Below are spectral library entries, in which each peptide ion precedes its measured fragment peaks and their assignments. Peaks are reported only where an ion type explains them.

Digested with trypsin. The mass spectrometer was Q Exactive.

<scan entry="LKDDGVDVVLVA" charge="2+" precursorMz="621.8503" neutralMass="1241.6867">
<moz>189.123 242.186 339.200 371.194 472.238 628.329 743.357 842.427 941.493 1054.577</moz>
<rel>82 9 10 9 9 26 41 100 96 24</rel>
<assignment>"y_2" "b_2" "b_3-H2O" "internal-GVDV" "b_4" "b_6" "b_7" "b_8" "b_9" "b_10"</assignment>
</scan>
Confidence: high

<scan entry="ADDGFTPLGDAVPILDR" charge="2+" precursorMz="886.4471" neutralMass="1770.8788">
<moz>120.081 171.113 175.119 183.149 187.071 205.097 211.144 249.124 268.165 288.084 288.133 290.145 302.097 306.144 320.124 341.108 359.121 383.192 386.203 403.227 421.170 439.255 454.229 478.192 506.187 583.333 589.223 596.342 607.235 613.367 712.436 783.474 898.500 955.521 1068.608 1147.645 1165.658 1266.710</moz>
<rel>22 3 28 12 6 3 9 5 3 6 3 4 6 4 6 4 7 9 3 4 4 3 8 9 4 5 5 7 5 49 7 31 7 32 13 3 100 13</rel>
<assignment>"immonium F" "internal-LG" "y_1" "internal-PL-CO" "b_2" "internal-GF" "internal-PL" "internal-FT" "internal-PLG" "internal-DDG" "internal-GFT-H2O" "y_2" "b_3" "internal-GFT" "internal-DGF" "b_4-H2O" "b_4" "internal-PLGD" "y_3-NH3" "y_3" "internal-DGFT" "internal-PILD" "internal-PLGDA" "a_5" "b_5" "y_11++" "b_6-H2O" "y_5-NH3" "b_6" "y_5" "y_6" "y_7" "y_8" "y_9" "y_10" "y_11-H2O" "y_11" "y_12"</assignment>
</scan>
Confidence: high